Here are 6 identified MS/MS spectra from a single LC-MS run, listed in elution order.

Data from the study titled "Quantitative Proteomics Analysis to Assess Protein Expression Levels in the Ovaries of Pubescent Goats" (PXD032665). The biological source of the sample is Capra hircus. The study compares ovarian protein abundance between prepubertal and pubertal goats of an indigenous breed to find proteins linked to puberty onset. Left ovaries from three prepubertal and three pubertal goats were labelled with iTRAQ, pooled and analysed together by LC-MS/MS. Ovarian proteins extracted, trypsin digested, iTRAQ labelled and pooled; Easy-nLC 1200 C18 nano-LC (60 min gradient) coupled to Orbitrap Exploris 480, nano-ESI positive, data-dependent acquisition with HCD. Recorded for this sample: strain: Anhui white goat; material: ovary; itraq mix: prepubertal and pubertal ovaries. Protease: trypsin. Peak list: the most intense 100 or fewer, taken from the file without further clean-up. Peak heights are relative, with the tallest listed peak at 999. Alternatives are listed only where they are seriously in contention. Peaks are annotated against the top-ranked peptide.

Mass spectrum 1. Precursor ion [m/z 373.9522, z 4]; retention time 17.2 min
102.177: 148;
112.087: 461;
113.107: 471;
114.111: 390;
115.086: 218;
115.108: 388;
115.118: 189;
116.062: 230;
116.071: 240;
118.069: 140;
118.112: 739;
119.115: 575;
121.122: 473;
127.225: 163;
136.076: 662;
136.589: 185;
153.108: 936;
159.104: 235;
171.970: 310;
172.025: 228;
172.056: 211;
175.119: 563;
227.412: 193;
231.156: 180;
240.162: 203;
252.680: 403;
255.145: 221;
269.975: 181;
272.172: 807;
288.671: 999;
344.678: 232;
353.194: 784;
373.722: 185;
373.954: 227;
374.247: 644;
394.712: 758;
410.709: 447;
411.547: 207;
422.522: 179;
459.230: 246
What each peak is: 112.087: imm(R-NH3), 113.107: tag reporter, 114.111: tag reporter, 115.108: tag reporter, 115.118: tag reporter, 118.112: tag reporter, 119.115: tag reporter, 121.122: tag reporter, 136.076: imm(Y), 136.589: y2++, 175.119: y1, 231.156: b1++, 255.145: y2-NH3, 272.172: y2, 288.671: b2++, 344.678: y5-NH3++, 353.194: y5++, 373.954: precursor++++, 394.712: b4++, 410.709: y6++, 459.230: y7++
Possible identities: {"(itraq8)-RDPN(deam)NYRPR": "95%"}
PTMs: an iTRAQ 8-plex tag on the N-terminus and deamidation on N4
Cleavages seen: 6 of 8

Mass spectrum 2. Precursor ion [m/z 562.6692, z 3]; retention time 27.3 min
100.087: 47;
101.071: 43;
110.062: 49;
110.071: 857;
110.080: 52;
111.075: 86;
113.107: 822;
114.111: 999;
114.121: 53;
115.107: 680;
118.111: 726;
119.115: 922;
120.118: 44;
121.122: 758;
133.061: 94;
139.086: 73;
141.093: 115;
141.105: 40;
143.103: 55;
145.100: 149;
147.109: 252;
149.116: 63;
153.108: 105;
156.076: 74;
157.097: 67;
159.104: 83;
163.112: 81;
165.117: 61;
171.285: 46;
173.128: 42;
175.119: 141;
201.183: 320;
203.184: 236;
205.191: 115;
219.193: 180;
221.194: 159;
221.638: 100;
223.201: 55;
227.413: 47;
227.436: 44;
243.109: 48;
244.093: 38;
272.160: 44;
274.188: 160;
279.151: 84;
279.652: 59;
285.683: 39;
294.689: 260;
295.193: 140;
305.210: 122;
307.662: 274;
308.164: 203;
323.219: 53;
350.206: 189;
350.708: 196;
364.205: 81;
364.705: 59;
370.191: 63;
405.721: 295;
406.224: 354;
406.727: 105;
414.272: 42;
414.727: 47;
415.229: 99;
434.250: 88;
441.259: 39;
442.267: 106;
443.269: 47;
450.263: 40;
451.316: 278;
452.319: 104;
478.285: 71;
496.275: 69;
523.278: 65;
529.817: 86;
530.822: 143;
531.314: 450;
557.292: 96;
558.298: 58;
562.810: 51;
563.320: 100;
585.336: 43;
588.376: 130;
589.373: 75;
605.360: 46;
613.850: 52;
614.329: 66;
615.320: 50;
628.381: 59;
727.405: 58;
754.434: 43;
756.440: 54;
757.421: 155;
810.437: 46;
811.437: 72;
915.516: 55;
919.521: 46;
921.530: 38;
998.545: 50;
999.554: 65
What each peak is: 110.071: imm(H), 111.075: imm(H) M+1, 113.107: tag reporter, 114.111: tag reporter, 114.121: tag reporter, 115.107: tag reporter, 118.111: tag reporter, 119.115: tag reporter, 120.118: tag reporter, 121.122: tag reporter, 221.638: b1++, 272.160: internal-GIT, 279.151: b2++, 279.652: b2++ M+1, 294.689: y2++, 295.193: y2++ M+1, 305.210: intact tag, 307.662: b3++, 308.164: b3++ M+1, 364.205: b4++, 364.705: b4++ M+1, 405.721: b5-H2O++, 406.224: b5-H2O++ M+1, 406.727: b5-H2O++ M+2, 414.272: a1, 414.727: b5++, 415.229: b5++ M+1, 442.267: b1, 443.269: b1 M+1, 451.316: y1, 452.319: y1 M+1, 557.292: b2, 558.298: b2 M+1, 588.376: y2, 613.850: y9-NH3++, 614.329: b3, 727.405: b4, 810.437: b5-H2O, 811.437: b5-H2O M+1, 998.545: b7, 999.554: b7 M+1
Possible identities: {"(itraq8)-HDGITVAVHK(itraq8) at M+1": "99%"}
PTMs: an iTRAQ 8-plex tag on the N-terminus and an iTRAQ 8-plex tag on K10
Cleavages seen: 8 of 9

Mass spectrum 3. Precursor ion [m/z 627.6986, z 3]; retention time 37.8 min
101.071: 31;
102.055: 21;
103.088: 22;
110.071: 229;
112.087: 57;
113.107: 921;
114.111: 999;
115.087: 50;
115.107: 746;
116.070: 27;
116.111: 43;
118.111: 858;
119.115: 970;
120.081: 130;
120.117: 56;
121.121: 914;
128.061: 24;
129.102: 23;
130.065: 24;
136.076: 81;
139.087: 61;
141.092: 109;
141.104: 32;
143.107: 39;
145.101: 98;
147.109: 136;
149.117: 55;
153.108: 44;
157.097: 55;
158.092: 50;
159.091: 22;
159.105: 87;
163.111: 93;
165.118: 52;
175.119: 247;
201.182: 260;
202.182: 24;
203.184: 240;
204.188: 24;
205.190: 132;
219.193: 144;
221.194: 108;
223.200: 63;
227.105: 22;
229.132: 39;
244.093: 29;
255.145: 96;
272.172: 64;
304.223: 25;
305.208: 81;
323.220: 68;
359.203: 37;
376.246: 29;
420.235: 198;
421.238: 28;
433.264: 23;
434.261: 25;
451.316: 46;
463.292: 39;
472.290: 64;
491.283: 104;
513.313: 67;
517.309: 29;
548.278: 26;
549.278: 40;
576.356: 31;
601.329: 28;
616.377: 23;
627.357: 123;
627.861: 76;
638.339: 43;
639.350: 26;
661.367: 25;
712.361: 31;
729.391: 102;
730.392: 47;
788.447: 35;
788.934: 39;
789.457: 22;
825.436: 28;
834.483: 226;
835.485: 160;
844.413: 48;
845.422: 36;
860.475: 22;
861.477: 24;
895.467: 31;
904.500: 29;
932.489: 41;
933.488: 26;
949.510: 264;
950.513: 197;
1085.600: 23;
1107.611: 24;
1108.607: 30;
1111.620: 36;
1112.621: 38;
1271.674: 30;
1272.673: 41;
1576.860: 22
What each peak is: 101.071: imm(Q), 102.055: imm(E), 112.087: imm(R-NH3), 113.107: tag reporter, 114.111: tag reporter, 115.107: tag reporter, 116.111: tag reporter, 118.111: tag reporter, 119.115: tag reporter, 120.117: tag reporter, 121.121: tag reporter, 158.092: y1-NH3, 159.091: imm(W), 175.119: y1, 255.145: y2-NH3, 272.172: y2, 359.203: y3, 463.292: a1, 472.290: y4, 576.356: b4++, 601.329: y5, 712.361: y6-NH3, 729.391: y6, 730.392: y6 M+1, 844.413: y7, 845.422: y7 M+1
Possible identities: {"(itraq8)-WLK(itraq8)DQELSPR at M+1": "99%"}
PTMs: an iTRAQ 8-plex tag on the N-terminus and an iTRAQ 8-plex tag on K3
Cleavages seen: 7 of 9

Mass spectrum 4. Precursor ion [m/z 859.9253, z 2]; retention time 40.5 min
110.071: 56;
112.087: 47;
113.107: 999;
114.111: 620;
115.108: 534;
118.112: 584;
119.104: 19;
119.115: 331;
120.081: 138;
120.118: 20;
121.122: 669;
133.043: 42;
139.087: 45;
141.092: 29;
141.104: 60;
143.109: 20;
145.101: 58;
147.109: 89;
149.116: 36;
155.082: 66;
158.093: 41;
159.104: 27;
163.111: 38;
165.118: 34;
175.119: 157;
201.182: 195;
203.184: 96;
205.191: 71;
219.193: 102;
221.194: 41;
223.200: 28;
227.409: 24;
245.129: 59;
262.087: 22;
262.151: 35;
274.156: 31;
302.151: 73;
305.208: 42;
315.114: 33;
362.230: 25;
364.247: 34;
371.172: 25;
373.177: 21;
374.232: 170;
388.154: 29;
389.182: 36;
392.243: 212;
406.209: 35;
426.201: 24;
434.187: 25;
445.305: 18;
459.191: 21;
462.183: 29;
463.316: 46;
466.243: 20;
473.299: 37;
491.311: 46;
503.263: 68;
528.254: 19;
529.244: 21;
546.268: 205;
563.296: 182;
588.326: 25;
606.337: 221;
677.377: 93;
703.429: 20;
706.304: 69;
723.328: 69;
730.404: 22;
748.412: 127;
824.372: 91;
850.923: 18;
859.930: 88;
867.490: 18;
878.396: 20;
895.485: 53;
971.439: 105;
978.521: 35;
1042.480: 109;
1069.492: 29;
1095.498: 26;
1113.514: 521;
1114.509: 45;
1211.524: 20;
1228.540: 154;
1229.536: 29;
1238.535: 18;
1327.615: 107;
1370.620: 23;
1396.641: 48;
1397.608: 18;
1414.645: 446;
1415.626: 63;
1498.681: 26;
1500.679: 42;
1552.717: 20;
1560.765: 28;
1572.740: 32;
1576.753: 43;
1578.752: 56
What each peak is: 112.087: imm(R-NH3), 113.107: tag reporter, 114.111: tag reporter, 115.108: tag reporter, 118.112: tag reporter, 119.104: tag reporter, 119.115: tag reporter, 120.118: tag reporter, 121.122: tag reporter, 133.043: imm(C(cam)), 155.082: internal-PG, 158.093: y1-NH3, 175.119: y1, 245.129: y2-NH3, 262.087: internal-TC(cam), 262.151: y2, 302.151: internal-PGF, 315.114: internal-C(cam)PG, 364.247: a1, 389.182: internal-PGFS, 392.243: b1, 462.183: internal-C(cam)PGF, 463.316: a2, 466.243: y4, 473.299: b2-H2O, 491.311: b2, 546.268: y5-NH3, 563.296: y5, 588.326: b3-H2O, 606.337: b3, 677.377: b4, 706.304: y6-NH3, 723.328: y6, 730.404: b5-H2O, 748.412: b5, 824.372: y7, 850.923: precursor-H2O++, 859.930: precursor++, 867.490: a6, 895.485: b6, 971.439: y8, 978.521: b7-H2O, 1042.480: y9, 1095.498: y10-H2O, 1113.514: y10, 1114.509: y10 M+1, 1211.524: y11-NH3, 1228.540: y11, 1229.536: y11 M+1, 1327.615: y12
Possible identities: {"(itraq8)-SVDAAFTC(cam)PGFSR": "99%"}
PTMs: an iTRAQ 8-plex tag on the N-terminus and carbamidomethylation on C8
Cleavages seen: 11 of 12
Termini: one end was not made by the enzyme

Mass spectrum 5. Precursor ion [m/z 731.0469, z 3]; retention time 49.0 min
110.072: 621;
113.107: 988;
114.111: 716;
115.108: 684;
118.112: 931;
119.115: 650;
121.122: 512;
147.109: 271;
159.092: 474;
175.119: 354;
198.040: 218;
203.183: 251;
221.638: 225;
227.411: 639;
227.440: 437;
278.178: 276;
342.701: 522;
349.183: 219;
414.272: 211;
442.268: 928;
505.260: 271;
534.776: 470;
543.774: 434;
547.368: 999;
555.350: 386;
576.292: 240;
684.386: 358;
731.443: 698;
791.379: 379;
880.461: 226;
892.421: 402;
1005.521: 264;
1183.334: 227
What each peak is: 110.072: imm(H), 113.107: tag reporter, 114.111: tag reporter, 115.108: tag reporter, 118.112: tag reporter, 119.115: tag reporter, 121.122: tag reporter, 159.092: imm(W), 175.119: y1, 221.638: b1++, 278.178: b2++, 342.701: b3++, 414.272: a1, 442.268: b1, 505.260: y4, 534.776: b6-H2O++, 543.774: b6++, 555.350: b2, 576.292: y5, 684.386: b3, 791.379: y7, 892.421: y8, 1005.521: y9
Possible identities: {"(itraq8)-HIEWESVLTNTAGC(cam)LR at M+1": "99%"}
PTMs: an iTRAQ 8-plex tag on the N-terminus and carbamidomethylation on C14
Cleavages seen: 10 of 15

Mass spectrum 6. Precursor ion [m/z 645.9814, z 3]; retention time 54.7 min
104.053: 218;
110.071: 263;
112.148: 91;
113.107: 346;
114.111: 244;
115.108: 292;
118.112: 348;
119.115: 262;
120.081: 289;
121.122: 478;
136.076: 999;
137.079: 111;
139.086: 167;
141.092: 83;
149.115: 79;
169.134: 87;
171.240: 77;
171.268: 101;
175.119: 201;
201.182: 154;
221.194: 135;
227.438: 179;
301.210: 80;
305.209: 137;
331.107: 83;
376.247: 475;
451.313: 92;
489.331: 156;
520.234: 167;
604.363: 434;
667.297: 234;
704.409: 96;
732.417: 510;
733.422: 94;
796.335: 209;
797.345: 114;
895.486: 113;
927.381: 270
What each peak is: 104.053: imm(M), 113.107: tag reporter, 114.111: tag reporter, 115.108: tag reporter, 118.112: tag reporter, 119.115: tag reporter, 121.122: tag reporter, 136.076: imm(Y), 137.079: imm(Y) M+1, 175.119: y1, 376.247: b1, 489.331: b2, 520.234: y4, 604.363: b3, 667.297: y5, 732.417: b4, 733.422: b4 M+1, 796.335: y6, 797.345: y6 M+1, 895.486: b5, 927.381: y7
Possible identities: {"(itraq8)-ALDQYLMEFNAC(cam)R at M+1": "99%"}
PTMs: an iTRAQ 8-plex tag on the N-terminus and carbamidomethylation on C12
Cleavages seen: 10 of 12